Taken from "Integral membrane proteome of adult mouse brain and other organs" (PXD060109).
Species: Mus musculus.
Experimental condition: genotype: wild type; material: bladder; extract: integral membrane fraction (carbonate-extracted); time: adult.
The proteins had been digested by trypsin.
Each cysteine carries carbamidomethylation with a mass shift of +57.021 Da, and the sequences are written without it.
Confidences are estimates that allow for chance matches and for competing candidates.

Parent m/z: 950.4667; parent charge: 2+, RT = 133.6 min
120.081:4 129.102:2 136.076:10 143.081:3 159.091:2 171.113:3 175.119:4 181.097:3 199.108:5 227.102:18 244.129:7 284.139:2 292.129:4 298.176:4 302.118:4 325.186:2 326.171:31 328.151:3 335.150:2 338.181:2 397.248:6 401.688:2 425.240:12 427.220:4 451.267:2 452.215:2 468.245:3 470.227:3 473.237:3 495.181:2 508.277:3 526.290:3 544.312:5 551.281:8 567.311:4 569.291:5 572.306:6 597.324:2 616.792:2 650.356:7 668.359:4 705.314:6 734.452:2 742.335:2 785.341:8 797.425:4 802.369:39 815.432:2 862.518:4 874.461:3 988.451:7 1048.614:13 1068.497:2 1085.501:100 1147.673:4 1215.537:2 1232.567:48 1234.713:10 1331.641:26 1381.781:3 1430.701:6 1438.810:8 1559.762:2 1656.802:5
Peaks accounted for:
ion	m/z
immonium F	120.081
b2	143.081
immonium W	159.091
y1	175.119
internal-TP-H2O	181.097
internal-TP	199.108
internal-PE	227.102
b3	244.129
internal-PW	284.139
internal-PEV	326.171
internal-TPE	328.151
y2	335.150
internal-PEVV	425.240
internal-TPEV	427.220
b5-H2O	452.215
b5	470.227
y3	495.181
b6-H2O	551.281
b6	569.291
internal-PEVVF	572.306
y9++	616.792
b7-H2O	650.356
b7	668.359
y5	705.314
y6-NH3	785.341
b8-H2O	797.425
y6	802.369
b8	815.432
y7	988.451
y8	1085.501
y9-NH3	1215.537
y9	1232.567
y10	1331.641
y11	1430.701
y12	1559.762
y13	1656.802
Top candidate: AATPEVVFPWPPLCCR (confidence 0.99)
Mods: only the fixed ones
Matched intensity: 77%
Cleavages seen: 13 of 15
Protein match: Uroplakin-1a (Upk1a, Q9D132)
Protein's organism: Mus musculus
Observed mass: 1898.919 Da
Likely co-fragmented peptide: GLYQGFSVSVQGIIIYR (2+), giving b2 171.113, y2 338.181, y3 451.267, y6 734.452, y7 862.518, y9 1048.614, y11 1234.713, y12 1381.781, y13 1438.810